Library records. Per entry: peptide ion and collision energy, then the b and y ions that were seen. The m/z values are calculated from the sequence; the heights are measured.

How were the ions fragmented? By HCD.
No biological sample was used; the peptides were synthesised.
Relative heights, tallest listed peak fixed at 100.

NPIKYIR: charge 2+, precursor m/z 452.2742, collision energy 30
175.119; 15.1 (y1)
212.103; 7.6 (b2)
288.203; 8.8 (y2)
290.184; 2.5 (y4++)
325.187; 15.6 (b3)
346.726; 6.5 (y5++)
395.253; 100.0 (y6++)
451.266; 57.1 (y3)
453.282; 0.5 (b4)
579.361; 91.7 (y4)
616.345; 2.1 (b5)
692.445; 36.1 (y5)
789.498; 12.0 (y6)

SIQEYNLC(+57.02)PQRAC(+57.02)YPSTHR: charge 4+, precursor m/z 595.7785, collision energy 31
175.119; 7.1 (y1)
201.123; 11.3 (b2)
299.159; 5.7 (y5++)
329.182; 5.7 (b3)
413.226; 2.3 (y3)
458.223; 7.2 (y11+++)
458.225; 7.2 (b4)
500.258; 3.4 (y4)
511.566; 2.8 (y12+++)
549.261; 2.5 (y13+++)
574.275; 7.4 (y9++)
597.310; 18.2 (y5)
638.304; 2.6 (y10++)
686.831; 100.0 (y11++)
695.333; 2.3 (b11++)
735.331; 3.0 (b6)
760.374; 3.7 (y6)
766.846; 34.5 (y12++)
823.388; 16.5 (y13++)
848.415; 1.8 (b7)
880.409; 14.4 (y14++)
920.404; 2.6 (y7)
961.941; 9.1 (y15++)
1026.462; 2.3 (y16++)

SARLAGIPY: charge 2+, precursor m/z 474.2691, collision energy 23
182.081; 1.1 (y1)
279.134; 88.2 (y2)
315.178; 0.3 (b3)
335.206; 0.6 (b7++)
383.732; 5.8 (b8++)
392.218; 0.4 (y3)
428.262; 0.2 (b4)
499.299; 1.0 (b5)
520.277; 0.1 (y5)
556.320; 1.8 (b6)
669.404; 100.0 (b7)
789.462; 0.3 (y7)

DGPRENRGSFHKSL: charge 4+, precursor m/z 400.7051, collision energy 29
110.071; 22.6 (immonium H)
132.102; 9.1 (y1)
173.056; 5.1 (b2)
219.134; 8.4 (y2)
242.648; 11.7 (y4++)
316.182; 1.9 (y5++)
323.821; 0.8 (b9+++)
347.229; 17.7 (y3)
349.189; 32.0 (y9+++)
388.208; 2.2 (y7++)
392.204; 17.4 (y10+++)
413.202; 2.9 (b7++)
418.531; 3.7 (b11+++)
426.210; 2.2 (b4)
441.712; 1.6 (b8++)
461.229; 100.0 (b12+++)
476.588; 25.4 (y12+++)
485.228; 23.9 (b9++)
490.240; 44.0 (b13+++)
495.595; 21.7 (y13+++)
523.281; 1.5 (y9++)
555.252; 12.1 (b5)
558.763; 23.5 (b10++)
627.292; 28.7 (b11++)
691.340; 1.2 (b12++)

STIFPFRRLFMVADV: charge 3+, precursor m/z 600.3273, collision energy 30
118.086; 21.9 (y1)
189.087; 9.8 (b2)
233.113; 21.8 (y2)
633.361; 3.2 (b10++)
675.871; 10.9 (y11++)
698.882; 10.2 (b11++)
748.416; 26.2 (b12++)
749.405; 31.9 (y12++)
783.934; 35.5 (b13++)
805.947; 53.1 (y13++)
841.448; 100.0 (b14++)
856.471; 3.6 (y14++)

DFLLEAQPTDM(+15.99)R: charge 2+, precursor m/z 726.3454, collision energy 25
175.119; 2.7 (y1)
263.103; 44.8 (b2)
322.154; 9.9 (y2)
376.187; 70.2 (b3)
382.174; 0.7 (y6++)
437.181; 2.4 (y3)
482.214; 1.4 (y8++)
489.271; 23.8 (b4)
538.229; 1.9 (y4)
538.756; 8.2 (y9++)
595.298; 10.2 (y10++)
618.313; 19.3 (b5)
635.282; 100.0 (y5)
689.350; 18.4 (b6)
763.340; 30.9 (y6)
817.409; 8.5 (b7)
834.377; 52.2 (y7)
963.420; 57.9 (y8)
1076.504; 30.6 (y9)
1189.588; 6.0 (y10)

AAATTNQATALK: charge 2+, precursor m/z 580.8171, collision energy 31
143.081; 85.1 (b2)
147.113; 53.0 (y1)
214.119; 46.2 (b3)
260.197; 19.2 (y2)
315.166; 20.2 (b4)
331.234; 20.5 (y3)
423.738; 10.0 (y8++)
432.282; 23.3 (y4)
474.261; 23.6 (y9++)
503.319; 28.0 (y5)
509.780; 15.0 (y10++)
631.377; 15.7 (y6)
658.315; 8.1 (b7)
745.420; 64.4 (y7)
846.468; 100.0 (y8)
947.516; 70.6 (y9)
1018.553; 56.5 (y10)

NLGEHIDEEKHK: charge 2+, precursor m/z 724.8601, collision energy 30
147.113; 100.0 (y1)
228.134; 15.5 (b2)
284.172; 37.8 (y2)
412.267; 4.0 (y3)
518.265; 13.4 (y8++)
541.309; 6.4 (y4)
551.257; 17.3 (b5)
611.297; 42.4 (y10++)
651.807; 13.1 (b11++)
664.341; 20.2 (b6)
670.352; 5.4 (y5)
785.379; 17.1 (y6)
898.463; 17.6 (y7)
1035.522; 23.0 (y8)
1037.453; 12.0 (b9)
1165.548; 27.9 (b10)
1221.586; 15.0 (y10)